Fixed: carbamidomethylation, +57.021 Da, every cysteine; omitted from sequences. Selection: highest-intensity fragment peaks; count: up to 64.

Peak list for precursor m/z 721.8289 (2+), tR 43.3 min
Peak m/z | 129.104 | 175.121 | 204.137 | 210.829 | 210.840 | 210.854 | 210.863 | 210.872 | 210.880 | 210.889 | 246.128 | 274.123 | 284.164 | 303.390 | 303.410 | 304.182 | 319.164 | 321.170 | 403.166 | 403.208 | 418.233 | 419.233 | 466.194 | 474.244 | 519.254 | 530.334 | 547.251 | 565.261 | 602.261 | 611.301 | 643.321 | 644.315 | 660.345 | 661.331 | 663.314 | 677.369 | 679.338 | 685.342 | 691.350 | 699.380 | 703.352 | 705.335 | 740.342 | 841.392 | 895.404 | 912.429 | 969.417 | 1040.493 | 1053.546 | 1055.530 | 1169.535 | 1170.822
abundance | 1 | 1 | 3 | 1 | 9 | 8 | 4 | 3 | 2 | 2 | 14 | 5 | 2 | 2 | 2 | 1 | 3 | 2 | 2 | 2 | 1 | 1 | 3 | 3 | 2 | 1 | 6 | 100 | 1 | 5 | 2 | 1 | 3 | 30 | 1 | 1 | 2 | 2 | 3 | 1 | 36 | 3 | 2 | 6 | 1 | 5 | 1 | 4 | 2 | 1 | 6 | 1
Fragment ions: y1 +R at 175.121, y3 +NN at 403.208, y4 +A at 474.244, y5 +H at 611.301, y6 +E at 740.342, y7 +T at 841.392, y8 +A at 912.429, y9 +Q at 1040.493, y10 +E at 1169.535, b2 +CI at 274.123, b3 +E at 403.166, b5 +QA at 602.261, b8 +TEH at 969.417, y8-17 at 895.404, a2 at 246.128
Leading candidate: CIEQATEHANNR
Match confidence: near certain
Other possibilities: nothing close
Elemental formula: C56H91N21O22S
Calculated monoisotopic mass: 1441.6368 Da
Precursor mass error: +4.4 ppm
Share of listed intensity explained: 19%
Order taken from the database: C1-I2

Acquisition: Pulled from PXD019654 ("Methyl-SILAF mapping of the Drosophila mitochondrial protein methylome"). The sample material stems from Drosophila melanogaster. Proteins were digested with trypsin. Fragmentation was done with HCD.